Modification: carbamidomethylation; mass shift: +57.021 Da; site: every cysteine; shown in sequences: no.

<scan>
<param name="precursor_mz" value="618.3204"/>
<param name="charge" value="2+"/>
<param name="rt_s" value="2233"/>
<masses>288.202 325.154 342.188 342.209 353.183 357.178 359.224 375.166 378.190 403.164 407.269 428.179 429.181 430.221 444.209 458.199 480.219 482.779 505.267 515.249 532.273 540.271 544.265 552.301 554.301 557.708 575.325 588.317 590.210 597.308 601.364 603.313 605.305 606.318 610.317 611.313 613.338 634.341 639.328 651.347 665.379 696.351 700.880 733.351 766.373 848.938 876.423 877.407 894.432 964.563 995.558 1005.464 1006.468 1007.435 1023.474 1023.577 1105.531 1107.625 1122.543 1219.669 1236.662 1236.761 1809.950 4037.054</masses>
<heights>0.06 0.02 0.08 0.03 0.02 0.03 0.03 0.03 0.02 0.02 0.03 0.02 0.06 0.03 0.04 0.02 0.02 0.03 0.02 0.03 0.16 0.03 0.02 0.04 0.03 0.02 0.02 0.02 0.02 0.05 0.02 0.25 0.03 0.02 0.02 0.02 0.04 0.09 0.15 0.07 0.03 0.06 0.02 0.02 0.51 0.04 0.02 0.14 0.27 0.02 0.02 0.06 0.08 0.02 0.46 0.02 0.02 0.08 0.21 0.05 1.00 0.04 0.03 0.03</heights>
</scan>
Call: IVEQYADEIR (99%)
Modified residues: none
Molecular formula: C54H86N14O19
Mass error: +5.6 ppm
Explained intensity: 44%
Bond coverage: 7 of 9
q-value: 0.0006
Fragment matches: 288.202 = y2 | 357.178 = VEQ internal | 515.249 = y4-NH3 | 532.273 = y4 | 603.313 = y5 | 766.373 = y6 | 876.423 = y7-H2O | 877.407 = y7-NH3 | 894.432 = y7 | 1005.464 = y8-H2O | 1023.474 = y8 | 1122.543 = y9

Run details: Species: Adineta vaga. Conditions of this sample: material: whole animal soluble protein extract. Protein cleavage by trypsin. Mass spectrometer used: timsTOF Pro.